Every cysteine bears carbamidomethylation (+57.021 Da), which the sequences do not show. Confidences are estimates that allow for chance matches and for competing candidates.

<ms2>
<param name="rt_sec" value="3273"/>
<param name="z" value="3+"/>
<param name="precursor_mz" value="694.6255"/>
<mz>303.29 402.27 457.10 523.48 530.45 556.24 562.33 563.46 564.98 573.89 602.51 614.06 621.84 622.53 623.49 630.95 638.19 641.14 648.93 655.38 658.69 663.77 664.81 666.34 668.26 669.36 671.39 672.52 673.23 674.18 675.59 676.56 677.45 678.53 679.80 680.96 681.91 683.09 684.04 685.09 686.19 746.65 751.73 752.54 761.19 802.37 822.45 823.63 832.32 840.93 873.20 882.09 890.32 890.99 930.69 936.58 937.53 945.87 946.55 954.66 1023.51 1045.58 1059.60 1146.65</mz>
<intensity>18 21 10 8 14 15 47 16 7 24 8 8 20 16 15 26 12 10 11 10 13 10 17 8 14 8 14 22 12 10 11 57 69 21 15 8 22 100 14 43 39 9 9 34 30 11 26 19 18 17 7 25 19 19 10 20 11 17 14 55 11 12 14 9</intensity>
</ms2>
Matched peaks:
- 954.66: b16 2+
- 562.33: y4
- 761.19: b13 2+
- 630.95: b11 2+
- 822.45: y6
- 573.89: b10 2+
- 402.27: y3
- 621.84: b11-H2O 2+
- 936.58: y7
- 303.29: y2
- 840.93: b14 2+
- 563.46: y4 iso1
- 556.24: b5
- 530.45: b9 2+
- 1059.60: b9
- 802.37: b7
- 1023.51: y8
- 937.53: y7 iso1
- 641.14: y10 2+
- 655.38: b6
- 1146.65: b10
- 564.98: b10-H2O 2+
Likeliest peptide: SGNCHVFQESNEMCVQR - very high
Modified residues: only the fixed ones | Theoretical neutral mass: 2080.8513 Da | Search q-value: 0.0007 | Measured neutral mass: 2080.855 Da

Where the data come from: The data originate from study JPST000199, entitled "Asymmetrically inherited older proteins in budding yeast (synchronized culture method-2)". The sample was prepared from Saccharomyces cerevisiae. Experimental condition: run type: fraction series; material: mother cells; time: one synchronized cell cycle from virgin G1 cells; fraction: 9. Peptides were produced with trypsin as the protease. MS/MS acquired on LTQ Orbitrap. Low-resolution MS/MS; allow 0.5 m/z on fragment masses.